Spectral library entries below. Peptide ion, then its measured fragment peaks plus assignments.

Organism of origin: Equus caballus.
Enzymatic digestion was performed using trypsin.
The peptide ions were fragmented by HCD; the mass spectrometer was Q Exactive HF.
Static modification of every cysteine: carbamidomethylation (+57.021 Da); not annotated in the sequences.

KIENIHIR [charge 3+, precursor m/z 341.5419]
101.071[0.13],
102.055[0.24] "E immonium",
110.072[0.77] "H immonium",
115.087[0.11],
120.081[0.55],
129.102[1.00],
136.076[0.60],
141.102[0.13],
159.113[0.27],
175.119[0.86] "y1",
195.076[0.20],
197.165[0.20],
204.135[0.25],
213.135[0.27] "y3++",
215.139[0.37] "int. IE-CO",
223.156[0.11] "int. IH-CO",
226.119[0.10],
243.134[0.22] "int. IE",
244.093[0.13] "int. EN",
244.166[0.17],
251.149[0.18] "int. IH",
279.081[0.26],
288.203[0.61] "y2",
324.183[0.11],
335.864[0.16] "p-NH3+++",
357.178[0.16] "int. IEN",
359.029[0.12],
369.200[0.14],
370.221[0.17],
382.216[0.27] "y6-H2O++",
382.713[0.11],
391.218[0.13] "y6++",
425.262[0.90] "y3",
457.290[0.23],
468.245[0.23] "b4-NH3",
538.344[0.22] "y4",
585.348[0.22],
652.389[0.68] "y5",
663.357[0.12],
781.432[0.60] "y6"
Est. probability: 0.99